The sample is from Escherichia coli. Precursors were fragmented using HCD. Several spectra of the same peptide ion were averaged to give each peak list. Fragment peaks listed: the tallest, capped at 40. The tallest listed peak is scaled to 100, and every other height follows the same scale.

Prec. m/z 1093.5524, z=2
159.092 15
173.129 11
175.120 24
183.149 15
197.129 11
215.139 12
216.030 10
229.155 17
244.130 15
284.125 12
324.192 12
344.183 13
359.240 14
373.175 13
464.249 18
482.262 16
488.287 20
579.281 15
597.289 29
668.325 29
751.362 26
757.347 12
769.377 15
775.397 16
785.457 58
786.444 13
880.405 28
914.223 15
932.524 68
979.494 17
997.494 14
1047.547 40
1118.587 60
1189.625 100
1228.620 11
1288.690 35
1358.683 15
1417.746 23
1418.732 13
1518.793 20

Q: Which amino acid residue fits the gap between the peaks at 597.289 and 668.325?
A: With a residue mass of 71.037, alanine (A) matches the gap of 71.036.

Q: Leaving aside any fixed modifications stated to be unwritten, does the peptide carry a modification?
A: Yes, the peptide has cyclisation to pyroglutamate on E1.

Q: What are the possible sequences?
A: E[-18.0106]LVGTDATEVAADFPTVEALR (very high, 99%)

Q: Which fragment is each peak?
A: y1 175.120, a2 197.129, b3 324.192, y3 359.240, internal VGTD 373.175, b5-H2O 464.249, b5 482.262, y4 488.287, b6-H2O 579.281, b6 597.289, b7 668.325, b8-H2O 751.362, b8 769.377, y7 785.457, b9-H2O 880.405, y8 932.524, b10-H2O 979.494, b10 997.494, y9 1047.547, y10 1118.587, y11 1189.625, y12 1288.690, y13 1417.746, y13 iso1 1418.732, y14 1518.793

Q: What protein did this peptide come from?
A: Molybdopterin synthase sulfur carrier subunit (moaD, P30748), residues 12 to 32.

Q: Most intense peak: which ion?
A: What appears at m/z 1189.625 is y11, namely the last 11 residues (AADFPTVEALR), charge 1+.